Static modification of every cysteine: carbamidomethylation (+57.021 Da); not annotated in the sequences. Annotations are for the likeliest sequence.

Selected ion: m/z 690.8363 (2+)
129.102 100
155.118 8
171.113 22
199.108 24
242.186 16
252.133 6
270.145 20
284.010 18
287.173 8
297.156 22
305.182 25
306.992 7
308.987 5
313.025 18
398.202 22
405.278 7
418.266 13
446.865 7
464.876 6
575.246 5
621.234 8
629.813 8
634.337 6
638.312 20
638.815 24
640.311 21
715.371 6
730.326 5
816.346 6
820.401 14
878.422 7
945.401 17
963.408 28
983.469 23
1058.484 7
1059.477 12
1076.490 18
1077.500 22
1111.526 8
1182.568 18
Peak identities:
* 305.18 = y3+ +KAS
* 418.27 = y4+ +L
* 634.34 = y6+ +SE
* 820.40 = y8+ +DA
* 983.47 = y9+ +Y
* 1111.53 = y10+ +Q
* 1182.57 = y11+ +A
* 640.31 = y12++ +P
* 199.11 = b2+ +TP
* 270.15 = b3+ +A
* 398.20 = b4+ +Q
* 963.41 = b9+
* 1076.49 = b10+ +L
* 638.31 = b12++ +KA
* 287.17 = y3-H2O+
* 252.13 = b3-H2O+
* 816.35 = b8-H2O+
* 945.40 = b9-H2O+
* 1058.48 = b10-H2O+
* 171.11 = a2+
* 242.19 = internal LK
* 297.16 = internal PAQ
* 575.25 = internal PAQYD
* 638.82 = b12++ isotope
* 1077.50 = b10+ isotope
Proposed peptide: TPAQYDASELKAS
P(correct): 0.99
Molecular formula: C59H93N15O23
Theoretical neutral mass: 1379.6569 Da
Error: +0.8 ppm
Explained intensity: 65%
Cleavages seen: 9 of 12

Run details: The sample is from Homo sapiens. Fragmentation = HCD.